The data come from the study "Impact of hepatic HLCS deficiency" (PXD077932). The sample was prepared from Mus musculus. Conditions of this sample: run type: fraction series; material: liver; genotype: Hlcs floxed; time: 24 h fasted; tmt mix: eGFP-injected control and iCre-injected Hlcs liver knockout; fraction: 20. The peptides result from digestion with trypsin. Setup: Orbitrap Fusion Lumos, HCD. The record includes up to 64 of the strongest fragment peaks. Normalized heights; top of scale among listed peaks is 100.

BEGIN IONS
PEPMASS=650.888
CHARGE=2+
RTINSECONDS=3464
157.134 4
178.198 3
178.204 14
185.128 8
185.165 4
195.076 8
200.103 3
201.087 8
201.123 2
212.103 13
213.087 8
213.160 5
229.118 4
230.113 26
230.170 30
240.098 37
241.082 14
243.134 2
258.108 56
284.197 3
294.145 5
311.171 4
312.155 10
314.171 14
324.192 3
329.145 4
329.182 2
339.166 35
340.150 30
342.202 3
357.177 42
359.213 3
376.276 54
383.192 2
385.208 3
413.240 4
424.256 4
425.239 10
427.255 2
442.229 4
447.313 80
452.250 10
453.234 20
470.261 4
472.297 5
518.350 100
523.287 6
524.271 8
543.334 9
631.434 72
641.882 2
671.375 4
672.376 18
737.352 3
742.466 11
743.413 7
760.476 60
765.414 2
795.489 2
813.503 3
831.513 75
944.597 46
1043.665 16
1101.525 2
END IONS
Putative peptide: QEVLAELAAK(tmt)
Posterior probability: 0.99
Modified residues: a TMT 6/10/11-plex tag on K10
Chemical formula: C55[13C]4H102N13[15N]O18
Backbone bonds with an ion: 8 of 9
Neutral mass: 1299.761 Da
Residues the ladder does not order: Q1-E2
Fragment ions: y1 376.276; y2 447.313; y3 518.350; y4 631.434; y5 760.476; y6 831.513; y7 944.597; y8 1043.665; b2 258.108; b3 357.177; b4 470.261; y5-18 742.466; y6-18 813.503; b2-18 240.098; b2-17 241.082; b3-18 339.166; b3-17 340.150; b4-18 452.250; b4-17 453.234; b5-18 523.287; b5-17 524.271; b7-18 765.414; a2 230.113; a3 329.182; precursor-18^2 641.882; int. LA-28 157.134; int. LA 185.128; int. VL-28 185.165; int. AE 201.087; int. EV-28 201.123; int. VL 213.160; int. EV 229.118; int. EL 243.134; int. VLA 284.197; int. LAE 314.171; int. EVL-18 324.192; int. EVL 342.202; int. AELA 385.208; int. EVLA 413.240; int. LAEL 427.255; cleaved tag 230.170